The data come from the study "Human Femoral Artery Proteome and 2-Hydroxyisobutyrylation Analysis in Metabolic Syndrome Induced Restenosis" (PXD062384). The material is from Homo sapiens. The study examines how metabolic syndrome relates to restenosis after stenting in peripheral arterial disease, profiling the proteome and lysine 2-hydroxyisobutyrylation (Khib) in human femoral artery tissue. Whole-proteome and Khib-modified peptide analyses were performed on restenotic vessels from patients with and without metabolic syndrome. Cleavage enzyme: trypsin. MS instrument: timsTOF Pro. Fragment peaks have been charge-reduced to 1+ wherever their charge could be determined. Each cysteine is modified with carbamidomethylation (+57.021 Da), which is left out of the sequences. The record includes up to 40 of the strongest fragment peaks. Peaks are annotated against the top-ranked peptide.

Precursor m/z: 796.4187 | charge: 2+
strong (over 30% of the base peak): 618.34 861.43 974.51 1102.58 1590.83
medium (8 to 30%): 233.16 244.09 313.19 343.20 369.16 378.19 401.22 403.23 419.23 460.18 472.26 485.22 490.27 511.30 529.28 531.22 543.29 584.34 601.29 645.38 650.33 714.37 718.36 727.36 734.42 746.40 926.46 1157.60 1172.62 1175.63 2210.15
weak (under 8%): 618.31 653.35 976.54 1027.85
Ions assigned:
  618.34 y6
  746.40 y7
  861.43 y8
  1102.58 y10
  419.23 b4
  490.27 b5
  618.31 b6
  974.51 b9
  401.22 b4-H2O
  472.26 b5-H2O
  601.29 b6-NH3
  714.37 b7-NH3
  313.19 internal-AQL
  403.23 internal-ALFA
Top hit: SALFAQLN[+0.9840]QGEAITK, probability 90%
Mods: deamidation on N8 | Calculated mass: 1590.8253 Da | Precursor error: -1.6 ppm | Intensity explained: 55% | Cleavages seen: 6 of 14 | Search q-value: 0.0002 | Species: Homo sapiens | Neutral mass: 1590.823 Da | Order not fixed by the main ion series: S1-F4, G10-K15